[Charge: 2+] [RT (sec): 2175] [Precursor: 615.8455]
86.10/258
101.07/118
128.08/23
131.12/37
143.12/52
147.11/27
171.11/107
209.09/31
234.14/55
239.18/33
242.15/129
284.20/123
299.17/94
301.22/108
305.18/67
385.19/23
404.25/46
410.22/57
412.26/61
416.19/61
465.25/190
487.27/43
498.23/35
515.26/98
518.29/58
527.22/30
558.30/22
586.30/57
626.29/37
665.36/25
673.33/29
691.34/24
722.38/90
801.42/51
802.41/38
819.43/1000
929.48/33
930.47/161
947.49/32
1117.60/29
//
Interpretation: LGIQPGFNVASK (firm)
PTMs: none
Chemical formula: C56H91N15O16
Theoretical neutral mass: 1229.6768 Da
Share of listed intensity explained: 87%
Species: Prevotella intermedia
Stretches of unproven order: none
Peak labels:
y8: 819.43
immonium L/I: 86.10
y9-H2O++: 465.25
y9-NH3: 930.47
int IQ: 242.15
b3: 284.20
immonium Q: 101.07
b2: 171.11
int PGFNV: 515.26
int GIQ: 299.17
y7: 722.38
y3: 305.18
b4: 412.26
int PGFN: 416.19
y5: 518.29
int PGFNVA: 586.30
y8++: 410.22
y2: 234.14
a2: 143.12
y8-H2O: 801.42
y4: 404.25
y8-NH3: 802.41
y9-H2O: 929.48
y9: 947.49
y11: 1117.60
y1: 147.11
y6: 665.36

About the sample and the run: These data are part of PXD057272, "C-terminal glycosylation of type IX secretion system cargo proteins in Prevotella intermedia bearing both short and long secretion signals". Species of origin: Prevotella intermedia ATCC 25611 = DSM 20706. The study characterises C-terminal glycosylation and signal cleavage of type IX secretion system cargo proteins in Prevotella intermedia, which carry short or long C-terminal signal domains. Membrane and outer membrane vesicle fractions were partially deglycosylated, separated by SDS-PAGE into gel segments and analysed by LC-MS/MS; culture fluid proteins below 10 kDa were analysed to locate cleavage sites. The sample: strain: ATCC 25611; medium: brain-heart infusion and tryptic soy broth with hemin, vitamin K and cysteine; time: 24 h growth. Digestion: trypsin. The spectra were recorded on Orbitrap Fusion Lumos.